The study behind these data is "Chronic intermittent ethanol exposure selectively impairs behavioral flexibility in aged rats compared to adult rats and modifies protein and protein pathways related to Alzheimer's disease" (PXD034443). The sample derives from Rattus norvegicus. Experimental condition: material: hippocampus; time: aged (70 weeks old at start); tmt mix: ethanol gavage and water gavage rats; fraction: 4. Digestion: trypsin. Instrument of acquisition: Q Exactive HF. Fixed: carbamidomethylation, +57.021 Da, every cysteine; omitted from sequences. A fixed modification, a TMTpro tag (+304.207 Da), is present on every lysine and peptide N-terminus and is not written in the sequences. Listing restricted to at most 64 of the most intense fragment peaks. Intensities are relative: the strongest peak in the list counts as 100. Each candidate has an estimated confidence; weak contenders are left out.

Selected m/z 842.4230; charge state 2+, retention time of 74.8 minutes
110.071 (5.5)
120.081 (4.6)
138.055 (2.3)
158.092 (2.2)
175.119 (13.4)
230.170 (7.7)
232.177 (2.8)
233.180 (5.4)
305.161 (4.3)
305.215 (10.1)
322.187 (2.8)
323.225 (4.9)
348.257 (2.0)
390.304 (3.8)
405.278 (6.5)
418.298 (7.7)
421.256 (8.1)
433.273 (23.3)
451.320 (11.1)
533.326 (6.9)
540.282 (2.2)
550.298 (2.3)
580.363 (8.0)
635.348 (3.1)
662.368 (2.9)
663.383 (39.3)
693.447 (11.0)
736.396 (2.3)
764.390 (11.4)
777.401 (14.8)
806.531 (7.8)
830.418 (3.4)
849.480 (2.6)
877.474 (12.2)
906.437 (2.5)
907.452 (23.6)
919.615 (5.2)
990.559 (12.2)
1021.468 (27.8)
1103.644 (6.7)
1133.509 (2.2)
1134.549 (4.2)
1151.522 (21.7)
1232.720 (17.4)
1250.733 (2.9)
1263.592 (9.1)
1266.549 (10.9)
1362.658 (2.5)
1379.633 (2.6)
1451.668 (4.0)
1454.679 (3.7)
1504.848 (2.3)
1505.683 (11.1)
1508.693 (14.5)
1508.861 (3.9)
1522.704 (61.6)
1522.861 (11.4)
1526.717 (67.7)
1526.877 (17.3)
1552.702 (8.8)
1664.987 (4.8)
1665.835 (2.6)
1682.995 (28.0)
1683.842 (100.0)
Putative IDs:
  IDEDEDLEVFR - 99%
Mods: only the fixed ones
Elemental formula: C67[13C]7H115N15[15N]2O27
Calculated mass: 1682.8324 Da
Explained intensity: 44%
Observed mass: 1682.831 Da
Peak identities: 120.081: F immonium, 158.092: y1-NH3, 175.119: y1, 305.161: y2-NH3, 305.215: tag ion, 322.187: y2, 390.304: a1, 418.298: b1, 421.256: y3, 533.326: b2, 550.298: y4, 662.368: b3, 663.383: y5, 777.401: b4, 906.437: b5, 907.452: y7, 1021.468: b6, 1133.509: y9-H2O, 1134.549: b7, 1151.522: y9, 1263.592: b8, 1266.549: y10, 1362.658: b9, 1683.842: precursor